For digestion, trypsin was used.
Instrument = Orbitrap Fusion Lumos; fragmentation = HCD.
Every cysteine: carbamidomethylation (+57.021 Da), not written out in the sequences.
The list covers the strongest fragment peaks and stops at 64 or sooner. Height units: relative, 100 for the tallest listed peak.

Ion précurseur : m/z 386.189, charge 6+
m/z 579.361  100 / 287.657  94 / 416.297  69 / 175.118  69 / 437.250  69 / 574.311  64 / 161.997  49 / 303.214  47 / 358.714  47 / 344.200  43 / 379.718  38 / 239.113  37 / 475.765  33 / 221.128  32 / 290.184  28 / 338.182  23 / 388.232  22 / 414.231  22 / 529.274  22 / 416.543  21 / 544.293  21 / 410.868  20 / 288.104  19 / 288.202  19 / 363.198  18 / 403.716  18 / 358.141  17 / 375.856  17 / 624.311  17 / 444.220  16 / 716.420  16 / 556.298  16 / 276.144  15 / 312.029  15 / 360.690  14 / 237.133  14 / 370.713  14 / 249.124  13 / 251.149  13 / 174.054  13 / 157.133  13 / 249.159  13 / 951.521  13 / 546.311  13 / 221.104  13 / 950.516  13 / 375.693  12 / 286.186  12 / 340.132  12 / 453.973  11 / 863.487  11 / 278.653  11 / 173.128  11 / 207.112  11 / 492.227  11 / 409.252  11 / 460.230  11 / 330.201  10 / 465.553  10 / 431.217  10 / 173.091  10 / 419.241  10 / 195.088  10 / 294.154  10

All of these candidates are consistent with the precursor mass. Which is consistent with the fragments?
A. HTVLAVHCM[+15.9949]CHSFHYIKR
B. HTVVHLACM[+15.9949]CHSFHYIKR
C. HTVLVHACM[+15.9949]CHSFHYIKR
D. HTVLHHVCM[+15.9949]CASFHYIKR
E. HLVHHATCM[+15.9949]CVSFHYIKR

Chosen: B (HTVVHLACM[+15.9949]CHSFHYIKR). The b and y ions that match come to 18 for A, 22 for B, 19 for C, 13 for D and 11 for E.

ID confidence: 99%
Assignments: 175.118 y1, 221.104 b2-H2O, 237.133 int. VH, 239.113 b2, 251.149 int. HL, 278.653 b5-H2O^2+, 286.186 y2-NH3, 287.657 b5^2+, 290.184 y4^2+, 303.214 y2, 338.182 b3, 344.200 b6^2+, 358.714 y5^2+, 363.198 y8^3+, 370.713 b7-H2O^2+, 379.718 b7^2+, 409.252 a4, 416.297 y3, 416.543 y9^3+, 419.241 b4-H2O, 437.250 b4, 465.553 y10^3+, 475.765 y7^2+, 544.293 y8^2+, 546.311 a5, 556.298 b5-H2O, 574.311 b5, 579.361 y4, 624.311 y9^2+, 716.420 y5, 863.487 y6, 950.516 y7, 951.521 y7 isotope